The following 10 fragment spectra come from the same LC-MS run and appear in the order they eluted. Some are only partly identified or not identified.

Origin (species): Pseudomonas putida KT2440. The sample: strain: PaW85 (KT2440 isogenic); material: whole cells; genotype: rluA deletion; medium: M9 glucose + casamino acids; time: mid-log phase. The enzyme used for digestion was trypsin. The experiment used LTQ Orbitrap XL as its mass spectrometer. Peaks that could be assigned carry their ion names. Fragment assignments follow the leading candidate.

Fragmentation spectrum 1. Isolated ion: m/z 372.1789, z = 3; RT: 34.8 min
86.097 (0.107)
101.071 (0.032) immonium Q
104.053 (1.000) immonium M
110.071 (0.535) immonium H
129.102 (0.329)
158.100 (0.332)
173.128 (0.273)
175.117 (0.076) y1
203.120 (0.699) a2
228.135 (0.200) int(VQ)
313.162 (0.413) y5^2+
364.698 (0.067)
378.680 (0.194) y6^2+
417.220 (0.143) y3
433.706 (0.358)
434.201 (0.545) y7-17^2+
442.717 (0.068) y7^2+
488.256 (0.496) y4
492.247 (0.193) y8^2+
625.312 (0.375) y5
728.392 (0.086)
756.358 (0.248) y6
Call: MVQMHANQR [almost certain, 99%]
Modifications: none
Error: -2.1 ppm
Explained intensity: 77%

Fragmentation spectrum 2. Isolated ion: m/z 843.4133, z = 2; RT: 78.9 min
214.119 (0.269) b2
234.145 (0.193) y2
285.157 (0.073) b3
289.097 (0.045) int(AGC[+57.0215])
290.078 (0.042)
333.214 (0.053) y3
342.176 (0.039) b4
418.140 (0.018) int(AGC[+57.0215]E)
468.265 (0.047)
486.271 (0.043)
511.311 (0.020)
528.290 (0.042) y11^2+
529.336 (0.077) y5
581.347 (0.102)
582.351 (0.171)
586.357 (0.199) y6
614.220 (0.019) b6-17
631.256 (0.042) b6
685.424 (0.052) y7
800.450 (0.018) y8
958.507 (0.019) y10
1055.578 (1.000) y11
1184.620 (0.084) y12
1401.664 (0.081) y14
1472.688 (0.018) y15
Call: VNAGC[+57.0215]EPGTDVGPVVSK [almost certain, 99%]
Modifications: carbamidomethylation on C5
Error: +1.8 ppm
Explained intensity: 85%

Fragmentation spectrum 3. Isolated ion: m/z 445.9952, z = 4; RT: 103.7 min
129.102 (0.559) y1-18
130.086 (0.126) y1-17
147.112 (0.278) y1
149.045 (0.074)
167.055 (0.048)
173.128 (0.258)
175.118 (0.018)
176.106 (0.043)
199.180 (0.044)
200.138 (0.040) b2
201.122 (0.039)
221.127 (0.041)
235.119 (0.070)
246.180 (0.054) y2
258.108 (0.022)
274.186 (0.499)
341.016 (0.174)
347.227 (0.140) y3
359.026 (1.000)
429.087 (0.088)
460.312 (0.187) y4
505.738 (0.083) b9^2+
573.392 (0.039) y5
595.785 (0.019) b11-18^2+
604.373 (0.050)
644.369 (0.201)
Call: AKLDDVHAC[+57.0215]PTIITVK [highly likely, 90%]
Modifications: carbamidomethylation on C9
Error: -2.0 ppm
Explained intensity: 36%

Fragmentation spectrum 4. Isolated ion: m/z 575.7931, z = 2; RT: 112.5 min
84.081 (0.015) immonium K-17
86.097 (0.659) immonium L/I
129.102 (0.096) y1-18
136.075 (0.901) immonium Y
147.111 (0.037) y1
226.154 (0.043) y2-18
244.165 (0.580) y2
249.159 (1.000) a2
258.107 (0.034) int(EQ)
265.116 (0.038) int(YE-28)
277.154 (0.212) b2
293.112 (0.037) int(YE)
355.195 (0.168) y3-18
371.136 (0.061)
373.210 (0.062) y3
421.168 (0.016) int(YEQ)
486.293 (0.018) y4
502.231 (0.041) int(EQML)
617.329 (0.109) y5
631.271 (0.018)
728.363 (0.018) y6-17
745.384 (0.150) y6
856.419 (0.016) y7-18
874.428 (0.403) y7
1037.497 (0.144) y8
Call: LYEQMLEPK [almost certain, 99%]
Modifications: none
Error: -2.0 ppm
Explained intensity: 98%

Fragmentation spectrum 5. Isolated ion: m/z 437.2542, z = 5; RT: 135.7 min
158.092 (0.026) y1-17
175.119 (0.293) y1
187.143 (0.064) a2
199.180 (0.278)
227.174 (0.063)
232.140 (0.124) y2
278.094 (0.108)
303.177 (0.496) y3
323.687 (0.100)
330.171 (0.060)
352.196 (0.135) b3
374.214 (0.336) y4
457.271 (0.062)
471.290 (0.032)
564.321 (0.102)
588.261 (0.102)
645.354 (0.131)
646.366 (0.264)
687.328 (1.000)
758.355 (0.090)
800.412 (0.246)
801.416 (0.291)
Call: TLHIHTPLIESRPLSLAAGR [highly likely, 90%]
Modifications: none
Error: -1.6 ppm
Explained intensity: 33%

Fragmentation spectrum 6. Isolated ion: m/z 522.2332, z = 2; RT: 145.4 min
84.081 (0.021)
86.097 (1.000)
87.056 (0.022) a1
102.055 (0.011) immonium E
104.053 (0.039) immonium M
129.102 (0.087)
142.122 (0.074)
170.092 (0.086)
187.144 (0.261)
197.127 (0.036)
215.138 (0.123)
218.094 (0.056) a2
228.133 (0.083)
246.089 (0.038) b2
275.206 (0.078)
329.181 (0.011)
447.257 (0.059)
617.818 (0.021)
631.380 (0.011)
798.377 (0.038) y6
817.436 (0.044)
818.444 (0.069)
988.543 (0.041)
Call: NMEEFFAR [about even, 60%]

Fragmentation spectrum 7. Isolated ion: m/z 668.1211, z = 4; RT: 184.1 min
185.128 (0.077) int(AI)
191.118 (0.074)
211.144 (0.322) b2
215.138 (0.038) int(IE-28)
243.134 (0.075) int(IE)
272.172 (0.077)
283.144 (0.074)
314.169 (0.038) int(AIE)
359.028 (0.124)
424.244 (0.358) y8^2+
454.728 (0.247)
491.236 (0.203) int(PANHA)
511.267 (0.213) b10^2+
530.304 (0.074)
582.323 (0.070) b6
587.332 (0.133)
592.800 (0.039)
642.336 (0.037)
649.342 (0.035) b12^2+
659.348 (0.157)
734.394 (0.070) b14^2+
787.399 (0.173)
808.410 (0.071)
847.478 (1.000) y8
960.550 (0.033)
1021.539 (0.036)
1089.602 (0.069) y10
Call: IPAGKDLPNDIYVAIEIPANHAPIK [highly likely, 90%]
Modifications: none
Error: -1.3 ppm
Explained intensity: 66%

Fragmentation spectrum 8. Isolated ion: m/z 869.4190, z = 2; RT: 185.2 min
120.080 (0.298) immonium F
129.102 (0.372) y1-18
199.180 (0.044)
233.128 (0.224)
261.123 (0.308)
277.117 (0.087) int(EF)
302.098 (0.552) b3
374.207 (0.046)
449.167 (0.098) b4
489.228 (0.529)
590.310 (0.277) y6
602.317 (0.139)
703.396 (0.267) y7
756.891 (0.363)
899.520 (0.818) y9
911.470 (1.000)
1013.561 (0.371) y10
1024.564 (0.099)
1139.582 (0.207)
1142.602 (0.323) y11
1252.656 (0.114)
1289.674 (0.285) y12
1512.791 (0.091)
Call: DGEFFENPVLTGAVDK [highly likely, 90%]
Modifications: none
Error: -1.3 ppm
Explained intensity: 54%

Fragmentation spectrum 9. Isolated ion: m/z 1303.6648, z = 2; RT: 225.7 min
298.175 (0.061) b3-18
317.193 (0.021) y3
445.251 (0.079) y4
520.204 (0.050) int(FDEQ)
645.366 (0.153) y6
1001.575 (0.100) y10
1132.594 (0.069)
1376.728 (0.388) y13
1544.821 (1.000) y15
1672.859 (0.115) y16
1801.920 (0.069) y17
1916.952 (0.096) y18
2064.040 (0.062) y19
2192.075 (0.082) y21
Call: TITVGAFDEQPAPFMGSVISLQAAR [almost certain, 99%]
Modifications: none
Error: -2.3 ppm
Explained intensity: 97%

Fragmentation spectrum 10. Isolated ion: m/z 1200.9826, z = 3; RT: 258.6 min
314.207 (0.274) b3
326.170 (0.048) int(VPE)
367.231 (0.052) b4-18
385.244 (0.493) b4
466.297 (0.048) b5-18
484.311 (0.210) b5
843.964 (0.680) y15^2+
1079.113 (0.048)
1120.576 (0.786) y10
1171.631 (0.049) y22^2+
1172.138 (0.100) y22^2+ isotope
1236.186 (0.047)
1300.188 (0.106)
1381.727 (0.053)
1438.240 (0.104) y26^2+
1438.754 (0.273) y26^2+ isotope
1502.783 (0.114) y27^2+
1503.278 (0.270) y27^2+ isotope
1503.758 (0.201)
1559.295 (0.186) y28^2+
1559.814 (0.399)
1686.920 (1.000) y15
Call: TLVAVLENYQQADGSILVPEVLKPYMGGVEVIR [highly likely, 90%]
Modifications: none
Error: -0.4 ppm
Explained intensity: 85%